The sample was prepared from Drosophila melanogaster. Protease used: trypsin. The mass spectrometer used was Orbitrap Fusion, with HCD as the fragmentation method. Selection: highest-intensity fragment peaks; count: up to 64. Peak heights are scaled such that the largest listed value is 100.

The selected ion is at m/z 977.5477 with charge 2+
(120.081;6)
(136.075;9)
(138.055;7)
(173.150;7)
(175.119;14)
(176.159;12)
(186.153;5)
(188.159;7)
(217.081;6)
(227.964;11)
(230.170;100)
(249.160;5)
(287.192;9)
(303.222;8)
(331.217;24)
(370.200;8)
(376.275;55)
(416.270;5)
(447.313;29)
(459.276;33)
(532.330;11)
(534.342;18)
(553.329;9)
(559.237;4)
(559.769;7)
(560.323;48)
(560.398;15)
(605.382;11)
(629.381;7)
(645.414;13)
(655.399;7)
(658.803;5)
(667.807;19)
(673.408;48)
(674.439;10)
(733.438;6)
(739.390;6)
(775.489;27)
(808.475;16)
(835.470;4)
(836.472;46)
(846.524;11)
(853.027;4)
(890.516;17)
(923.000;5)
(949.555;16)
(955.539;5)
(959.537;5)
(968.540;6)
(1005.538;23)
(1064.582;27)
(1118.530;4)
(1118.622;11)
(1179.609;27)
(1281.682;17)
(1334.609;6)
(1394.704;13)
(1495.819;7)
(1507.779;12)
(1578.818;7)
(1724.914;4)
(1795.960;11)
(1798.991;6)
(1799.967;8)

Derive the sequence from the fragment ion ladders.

Taking the precursor at m/z 977.5477 with its charge of 2+, we get a neutral mass of 1953.081 Da.

y ladder from the C-terminus, baseline water + proton = 19.018:
y1 376.275: +357.257 = K(+229.16)
y2 447.313: +71.038 = A
y3 560.398: +113.085 = L/I
y4 674.439: +114.041 = N
y5 775.489: +101.050 = T
y6 890.516: +115.027 = D
y7 1005.538: +115.022 = D
y8 1118.622: +113.084 = L/I
y9 1281.682: +163.060 = Y
y11 1495.819: +214.137 = a gap that may be L/I + T (this step gives no order)
From the final y ion to the whole peptide (MH+): 458.27 = a gap that may be Q + T, after taking off the terminal +229.16 (this step gives no order)

b series from the N-terminal end, starting value H+ (1.007):
b1 331.217: +330.210 = T with the terminal +229.16
b2 459.276: +128.059 = Q
b3 560.323: +101.047 = T
b4 673.408: +113.085 = L/I
b5 836.472: +163.064 = Y
b6 949.555: +113.083 = L/I
b7 1064.582: +115.027 = D
b8 1179.609: +115.027 = D
b10 1394.704: +215.095 = a gap that may be N + T, or Q + S (this step gives no order)
b11 1507.779: +113.075 = L/I
b12 1578.818: +71.039 = A
(MH+ - H2O) less the final b ion: 357.26 = K(+229.16)

The spectrum matches [TMT6plex]-TQTLYIDDTNLAK[TMT6plex], whose calculated mass is 1953.082 Da. The ladders do not distinguish L from I.

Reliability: confident, 99%
Annotation: imm(Y) 136.075; internal DT 217.081; whole tag 230.170; a1 303.222; b1 331.217; y1 376.275; y2 447.313; b2 459.276; a3 532.330; b3 560.323; y3 560.398; a4 645.414; b4-H2O 655.399; b4 673.408; y4 674.439; y5 775.489; a5 808.475; b5 836.472; y6 890.516; b6 949.555; precursor-H2O²⁺ 968.540; y7 1005.538; b7 1064.582; y8 1118.622; b8 1179.609; y9 1281.682; b10 1394.704; y11 1495.819; b11 1507.779; b12 1578.818